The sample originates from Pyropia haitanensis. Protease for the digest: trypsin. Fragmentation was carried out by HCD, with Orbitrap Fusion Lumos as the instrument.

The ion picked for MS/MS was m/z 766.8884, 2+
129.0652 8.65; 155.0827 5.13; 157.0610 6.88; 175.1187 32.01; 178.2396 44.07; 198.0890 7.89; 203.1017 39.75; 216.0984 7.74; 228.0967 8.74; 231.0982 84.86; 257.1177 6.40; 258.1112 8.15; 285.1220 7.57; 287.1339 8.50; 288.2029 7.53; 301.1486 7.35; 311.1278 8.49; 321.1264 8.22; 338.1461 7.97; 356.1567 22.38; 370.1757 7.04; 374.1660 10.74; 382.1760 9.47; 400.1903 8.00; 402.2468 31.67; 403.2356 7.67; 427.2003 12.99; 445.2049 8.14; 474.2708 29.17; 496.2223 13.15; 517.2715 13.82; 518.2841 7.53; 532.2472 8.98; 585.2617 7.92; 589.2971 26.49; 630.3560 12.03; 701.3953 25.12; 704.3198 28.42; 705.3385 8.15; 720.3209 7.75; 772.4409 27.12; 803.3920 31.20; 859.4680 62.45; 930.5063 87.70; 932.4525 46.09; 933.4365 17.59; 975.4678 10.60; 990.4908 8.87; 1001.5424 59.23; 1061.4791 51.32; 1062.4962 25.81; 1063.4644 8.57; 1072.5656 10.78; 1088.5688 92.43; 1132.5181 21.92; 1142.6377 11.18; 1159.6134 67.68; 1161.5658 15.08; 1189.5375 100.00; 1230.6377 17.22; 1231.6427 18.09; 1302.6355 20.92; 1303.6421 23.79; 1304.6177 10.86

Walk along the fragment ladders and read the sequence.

Given a precursor m/z of 766.8884 and a charge of 2+, the neutral mass equals 1531.762 Da.

Starting from water plus a proton (19.018), the y series reads from the C-terminus:
y1 175.1187: +156.1009 = R
y2 288.2029: +113.0842 = L/I
y3 402.2468: +114.0439 = N
y4 517.2715: +115.0247 = D
y5 630.3560: +113.0845 = L/I
y6 701.3953: +71.0393 = A
y7 772.4409: +71.0456 = A
y8 859.4680: +87.0271 = S
y9 930.5063: +71.0383 = A
y10 1001.5424: +71.0361 = A
y11 1088.5688: +87.0264 = S
y12 1159.6134: +71.0446 = A
y13 1230.6377: +71.0243 = A
Gap from the last y ion to MH+: 302.13 = an unassigned stretch

Reading from the N-terminal end, the b series starts at a proton (1.007):
b? 129.0652: +128.0579 = a gap (could be Q, or A + G, in either order)
b? 216.0984: +87.0332 = S
b? 374.1660: +158.0676 = a gap (could be A + S, or G + T, in either order)
b? 445.2049: +71.0389 = A

Between the cleavages of b 216.0984 and y 1230.6377, by the precursor mass: 87.04 = S

Partial sequence: [gap 128.0579]SSAASAASAALDNLR. Any L could be I.

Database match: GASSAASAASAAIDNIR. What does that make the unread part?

128.0579: GA, 128.059 by calculation
The peptide's calculated mass is 1531.759 Da.

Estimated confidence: 99%
Fragment matches: 129.0652 = b2; 175.1187 = y1; 198.0890 = b3-H2O; 216.0984 = b3; 285.1220 = b4-H2O; 288.2029 = y2; 301.1486 = internal AASA; 356.1567 = b5-H2O; 374.1660 = b5; 402.2468 = y3; 427.2003 = b6-H2O; 445.2049 = b6; 517.2715 = y4; 585.2617 = b8-H2O; 630.3560 = y5; 701.3953 = y6; 772.4409 = y7; 859.4680 = y8; 930.5063 = y9; 1001.5424 = y10; 1088.5688 = y11; 1159.6134 = y12; 1230.6377 = y13; 1231.6427 = y13 isotope
Looks chimeric with: TEIGAEEVDDALDR (2+), giving 231.0982 = b2; 474.2708 = y4; 589.2971 = y5; 704.3198 = y6; 803.3920 = y7; 1061.4791 = y9; 1132.5181 = y10; 1189.5375 = y11